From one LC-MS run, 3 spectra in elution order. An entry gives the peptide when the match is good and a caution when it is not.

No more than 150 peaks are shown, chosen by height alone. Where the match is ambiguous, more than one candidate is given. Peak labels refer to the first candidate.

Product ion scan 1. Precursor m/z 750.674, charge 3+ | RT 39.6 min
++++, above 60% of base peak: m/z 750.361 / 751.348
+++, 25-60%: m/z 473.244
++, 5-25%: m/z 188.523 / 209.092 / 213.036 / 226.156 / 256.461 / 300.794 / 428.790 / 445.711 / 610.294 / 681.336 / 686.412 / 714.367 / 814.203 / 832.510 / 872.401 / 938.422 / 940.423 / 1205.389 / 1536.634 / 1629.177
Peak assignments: 473.24 = y4 | 610.29 = y5 | 681.34 = y6 | 938.42 = y8 | 1536.63 = y13 | 714.37 = b5
First choice: NKEWRPQDEEPC[Carbamidomethyl]AHPNSR
Confidence in the match: 0.90
Molecular formula: C93H140N32O32S | Protein: Phosphoenolpyruvate carboxykinase, cytosolic [GTP] (Pck1, P07379) | Residues: 388-405 | Precursor neutral mass: 2249.000 Da

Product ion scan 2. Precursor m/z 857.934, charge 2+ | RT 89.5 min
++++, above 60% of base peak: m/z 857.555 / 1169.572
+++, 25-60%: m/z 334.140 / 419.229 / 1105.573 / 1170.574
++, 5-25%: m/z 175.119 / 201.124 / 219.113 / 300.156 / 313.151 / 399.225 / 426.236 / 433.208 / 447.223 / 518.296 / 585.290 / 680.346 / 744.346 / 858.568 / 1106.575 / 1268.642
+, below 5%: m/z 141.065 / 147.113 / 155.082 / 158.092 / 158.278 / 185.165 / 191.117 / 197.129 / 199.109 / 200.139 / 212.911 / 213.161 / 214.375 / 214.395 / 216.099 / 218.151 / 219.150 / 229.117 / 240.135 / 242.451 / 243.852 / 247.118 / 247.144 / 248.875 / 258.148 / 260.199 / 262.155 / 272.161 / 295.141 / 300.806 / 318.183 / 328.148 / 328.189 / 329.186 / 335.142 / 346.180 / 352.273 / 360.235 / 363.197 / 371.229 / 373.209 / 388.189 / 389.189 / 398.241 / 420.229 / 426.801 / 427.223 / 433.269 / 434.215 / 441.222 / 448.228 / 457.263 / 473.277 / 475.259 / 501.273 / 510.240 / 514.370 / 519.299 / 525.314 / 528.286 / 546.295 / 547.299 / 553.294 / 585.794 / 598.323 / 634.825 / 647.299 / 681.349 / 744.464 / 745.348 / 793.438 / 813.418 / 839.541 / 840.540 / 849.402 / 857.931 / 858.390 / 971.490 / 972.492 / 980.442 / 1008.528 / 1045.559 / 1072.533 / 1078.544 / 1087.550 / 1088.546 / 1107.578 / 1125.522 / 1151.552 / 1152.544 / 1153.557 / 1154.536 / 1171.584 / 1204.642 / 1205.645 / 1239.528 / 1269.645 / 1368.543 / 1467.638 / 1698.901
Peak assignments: 175.12 = y1 | 262.16 = y2 | 363.20 = y3 | 510.24 = y4 | 647.30 = y5 | 744.35 = y6 | 1072.53 = y9 | 1169.57 = y10 | 585.29 = y10++ | 1268.64 = y11 | 634.83 = y11++ | 219.11 = b2 | 334.14 = b3 | 447.22 = b4 | 546.30 = b5 | 158.09 = y1-NH3 | 680.35 = y6-CH4SO | 1008.53 = y9-CH4SO | 1105.57 = y10-CH4SO | 1151.55 = y10-H2O | 1152.54 = y10-NH3 | 553.29 = y10-CH4SO++ | 1204.64 = y11-CH4SO | 528.29 = b5-H2O | 191.12 = a2 | 419.23 = a4 | 518.30 = a5 | 857.93 = precursor++ | 185.17 = int. IV-CO | 197.13 = int. VP | 199.11 = int. PT | 201.12 = int. DI-CO | 213.16 = int. IV | 216.10 = int. TN | 229.12 = int. DI | 295.14 = int. PTN-H2O | 300.16 = int. ADI | 313.15 = int. PTN | 328.19 = int. DIV | 399.23 = int. ADIV | 426.24 = int. PTNI | 335.14 = b3 isotope | 420.23 = a4 isotope | 448.23 = b4 isotope | 519.30 = a5 isotope | 547.30 = b5 isotope | 585.79 = y10++ isotope | 681.35 = y6-CH4SO isotope | 745.35 = y6 isotope | 1106.58 = y10-CH4SO isotope | 1107.58 = y10-CH4SO 2nd isotope | 1153.56 = y10-NH3 isotope | 1170.57 = y10 isotope | 1171.58 = y10 2nd isotope | 1205.65 = y11-CH4SO isotope | 1269.65 = y11 isotope
First choice: FADIVPTNIPHM[Oxidation]TSR
Confidence in the match: 0.99
Molecular formula: C75H119N21O23S | Precursor neutral mass: 1713.853 Da

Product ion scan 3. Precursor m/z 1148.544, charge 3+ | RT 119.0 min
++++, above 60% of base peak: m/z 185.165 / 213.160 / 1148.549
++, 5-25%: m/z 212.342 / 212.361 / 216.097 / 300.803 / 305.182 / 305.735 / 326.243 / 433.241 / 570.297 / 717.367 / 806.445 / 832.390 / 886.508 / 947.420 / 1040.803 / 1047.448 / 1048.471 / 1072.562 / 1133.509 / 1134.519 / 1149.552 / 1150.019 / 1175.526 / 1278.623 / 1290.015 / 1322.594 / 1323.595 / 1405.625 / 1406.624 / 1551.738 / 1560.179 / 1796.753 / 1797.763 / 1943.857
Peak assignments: 305.18 = y3 | 433.24 = y4 | 570.30 = y5 | 717.37 = y6 | 832.39 = y7 | 947.42 = y8 | 1405.63 = y13 | 1943.86 = y17 | 213.16 = b2 | 326.24 = b3 | 185.17 = a2 | 1148.55 = precursor+++ | 216.10 = int. SQ | 1406.62 = y13 isotope
First choice: LVLPGGIDTHTHMQFPFM[Oxidation]GSQSVDDFHQGTK
Confidence in the match: 0.55
Other contenders: LVLPGGIDTHTHM[Oxidation]QFPFMGSQSVDDFHQGTK, probability 0.30
Protein: Dihydropyrimidinase (Dpys, Q63150) | Residues: 58-88 | Precursor neutral mass: 3442.610 Da

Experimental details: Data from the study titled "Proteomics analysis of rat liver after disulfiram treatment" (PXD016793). Source species: Rattus norvegicus. Experimental condition: strain: Sprague-Dawley; material: liver; treatment: disulfiram; dose: 100 mg/kg body weight; medium: standard diet; time: 12 weeks. The digesting enzyme was trypsin. Fragmentation: HCD; instrument: Q Exactive.